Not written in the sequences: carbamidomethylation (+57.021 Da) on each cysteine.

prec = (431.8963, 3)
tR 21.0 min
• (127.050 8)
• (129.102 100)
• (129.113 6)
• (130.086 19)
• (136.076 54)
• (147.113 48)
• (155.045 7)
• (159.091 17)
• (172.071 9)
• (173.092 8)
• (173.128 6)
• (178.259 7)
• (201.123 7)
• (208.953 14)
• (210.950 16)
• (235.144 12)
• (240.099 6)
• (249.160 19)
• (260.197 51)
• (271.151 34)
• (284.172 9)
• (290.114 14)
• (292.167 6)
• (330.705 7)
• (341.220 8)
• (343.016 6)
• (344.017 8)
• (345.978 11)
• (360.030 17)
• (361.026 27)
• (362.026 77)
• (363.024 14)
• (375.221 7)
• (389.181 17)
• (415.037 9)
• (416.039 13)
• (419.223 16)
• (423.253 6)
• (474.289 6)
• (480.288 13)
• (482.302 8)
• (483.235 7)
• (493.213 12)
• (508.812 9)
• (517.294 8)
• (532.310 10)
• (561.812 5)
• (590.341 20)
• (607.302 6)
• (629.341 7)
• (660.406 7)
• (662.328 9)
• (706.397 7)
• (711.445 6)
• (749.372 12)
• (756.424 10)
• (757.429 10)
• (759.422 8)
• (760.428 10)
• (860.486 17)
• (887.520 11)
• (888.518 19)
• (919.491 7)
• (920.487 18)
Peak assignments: [(147.113, "y1"), (419.223, "y4"), (532.310, "y5"), (660.406, "y6"), (330.705, "y6 2+"), (860.486, "y8"), (480.288, "y9 2+"), (561.812, "y10 2+"), (172.071, "b2"), (129.102, "y1-H2O"), (130.086, "y1-NH3"), (155.045, "b2-NH3"), (136.076, "immonium Y")]
Sequence: GNYVAEKISGQK [0.99]
PTMs: none | Elemental formula: C56H92N16O19 | Monoisotopic mass: 1292.6725 Da | Precursor mass error: -4.2 ppm | Share of listed intensity explained: 32% | Bond coverage: 7 of 11 | Measured neutral mass: 1292.667 Da | Residues the ladder does not order: G1-N2, A5-E6, S9-Q11

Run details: The sample was taken from Mus musculus. Sample conditions: material: liver; time: adult; extract: 80S ribosome (monosome) proteins. The protease here was trypsin. Recorded with HCD fragmentation (instrument: Orbitrap Fusion Lumos).